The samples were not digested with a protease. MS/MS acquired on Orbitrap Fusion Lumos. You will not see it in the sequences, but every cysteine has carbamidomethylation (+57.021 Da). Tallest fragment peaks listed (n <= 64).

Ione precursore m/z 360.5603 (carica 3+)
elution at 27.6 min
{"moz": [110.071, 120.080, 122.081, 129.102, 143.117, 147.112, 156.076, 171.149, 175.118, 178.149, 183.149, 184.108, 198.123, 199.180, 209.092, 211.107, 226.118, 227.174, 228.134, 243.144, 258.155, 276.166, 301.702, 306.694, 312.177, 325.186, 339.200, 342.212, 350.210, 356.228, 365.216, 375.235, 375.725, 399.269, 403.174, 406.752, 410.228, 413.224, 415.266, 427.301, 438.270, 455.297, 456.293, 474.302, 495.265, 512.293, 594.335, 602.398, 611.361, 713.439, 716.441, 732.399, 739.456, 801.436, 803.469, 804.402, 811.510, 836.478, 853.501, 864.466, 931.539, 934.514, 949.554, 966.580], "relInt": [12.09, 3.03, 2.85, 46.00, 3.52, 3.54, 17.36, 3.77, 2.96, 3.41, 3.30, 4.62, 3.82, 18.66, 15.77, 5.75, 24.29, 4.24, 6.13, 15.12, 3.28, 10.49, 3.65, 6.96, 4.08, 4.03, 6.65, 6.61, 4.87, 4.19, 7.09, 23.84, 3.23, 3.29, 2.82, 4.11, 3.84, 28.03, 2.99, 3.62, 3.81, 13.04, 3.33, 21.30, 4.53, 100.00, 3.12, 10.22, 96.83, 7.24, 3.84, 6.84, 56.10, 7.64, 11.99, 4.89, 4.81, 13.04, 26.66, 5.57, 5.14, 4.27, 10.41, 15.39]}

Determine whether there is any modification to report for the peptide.
The answer is no.

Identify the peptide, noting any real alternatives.
ILNKVVTRH
Reliability: 0.99
Close rivals: nothing close

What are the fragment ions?
156.08 y1
312.18 y2
413.22 y3
512.29 y4
611.36 y5
739.46 y6
853.50 y7
966.58 y8
227.17 b2
495.27 y4-NH3
594.34 y5-NH3
836.48 y7-NH3
949.55 y8-NH3
199.18 a2
228.13 internal LN
243.14 internal NK
258.16 internal TR
342.21 internal NKV
356.23 internal LNK
455.30 internal LNKV
456.29 internal VVTR
110.07 immonium H

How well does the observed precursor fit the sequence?
Against the calculated m/z of 360.5610, the error is -1.9 ppm.